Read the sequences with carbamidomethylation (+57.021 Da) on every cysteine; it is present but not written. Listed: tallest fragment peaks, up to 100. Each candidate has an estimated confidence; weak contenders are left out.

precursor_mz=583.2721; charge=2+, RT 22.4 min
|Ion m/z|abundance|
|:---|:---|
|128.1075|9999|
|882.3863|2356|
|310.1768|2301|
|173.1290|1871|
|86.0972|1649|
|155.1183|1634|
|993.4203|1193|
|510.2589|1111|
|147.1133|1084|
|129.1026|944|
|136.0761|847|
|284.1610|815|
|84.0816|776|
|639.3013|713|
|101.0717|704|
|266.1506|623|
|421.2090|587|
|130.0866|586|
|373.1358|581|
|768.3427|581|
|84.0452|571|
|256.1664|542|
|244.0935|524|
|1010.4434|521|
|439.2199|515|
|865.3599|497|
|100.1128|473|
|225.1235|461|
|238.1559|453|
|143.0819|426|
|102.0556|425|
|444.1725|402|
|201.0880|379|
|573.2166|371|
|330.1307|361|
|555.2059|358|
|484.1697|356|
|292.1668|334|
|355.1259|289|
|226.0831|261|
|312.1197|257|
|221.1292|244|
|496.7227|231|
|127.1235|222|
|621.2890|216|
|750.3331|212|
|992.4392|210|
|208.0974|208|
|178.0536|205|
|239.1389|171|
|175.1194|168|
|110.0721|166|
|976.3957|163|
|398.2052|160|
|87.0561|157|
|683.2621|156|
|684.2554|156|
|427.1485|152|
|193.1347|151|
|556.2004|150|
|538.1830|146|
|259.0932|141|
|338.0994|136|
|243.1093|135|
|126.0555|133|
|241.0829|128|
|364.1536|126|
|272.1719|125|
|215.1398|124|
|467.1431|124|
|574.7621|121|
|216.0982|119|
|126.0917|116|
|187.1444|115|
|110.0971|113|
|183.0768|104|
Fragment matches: 147.1133: y1, 310.1768: y2, 439.2199: y3, 510.2589: y4, 639.3013: y5, 768.3427: y6, 882.3863: y7, 1010.4434: y8, 284.1610: b2, 398.2052: b3, 129.1026: y1-H2O, 130.0866: y1-NH3, 292.1668: y2-H2O, 421.2090: y3-H2O, 621.2890: y5-H2O, 750.3331: y6-H2O, 865.3599: y7-NH3, 992.4392: y8-H2O, 993.4203: y8-NH3, 496.7227: y8-H2O(2+), 266.1506: b2-H2O, 128.1075: a1, 256.1664: a2, 574.7621: prec-NH3(2+), 183.0768: int(EA-H2O), 201.0880: int(EA), 216.0982: int(NE-CO), 226.0831: int(NE-H2O), 241.0829: int(EE-H2O), 243.1093: int(QN), 244.0935: int(NE), 259.0932: int(EE), 312.1197: int(EEA-H2O), 330.1307: int(EEA), 355.1259: int(NEE-H2O), 364.1536: int(AEY), 373.1358: int(NEE), 444.1725: int(NEEA), 84.0452: imm. E-H2O, 84.0816: imm. K-NH3, 86.0972: imm. L/I, 87.0561: imm. N, 101.0717: imm. Q, 102.0556: imm. E, 136.0761: imm. Y
Proposed sequence: (+42.01)-IQNEEAEYK (highly likely, 90%)
Modifications: acetylation on the N-terminus | Molecular formula: C50H76N12O20 | Calculated monoisotopic mass: 1164.5299 Da | Mass error: -0.2 ppm | Bond coverage: 8 of 8 | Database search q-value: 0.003 | Source protein: 40S ribosomal protein S4 (FUG_LOCUS55317, A0A4E9D9E9) | Protein positions: 754-762

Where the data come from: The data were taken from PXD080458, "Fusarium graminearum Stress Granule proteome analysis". This one is from Fusarium graminearum. The sample: extract: stress granule-enriched fraction. Proteins were proteolysed with trypsin. Measurements were performed with Q Exactive as the instrument.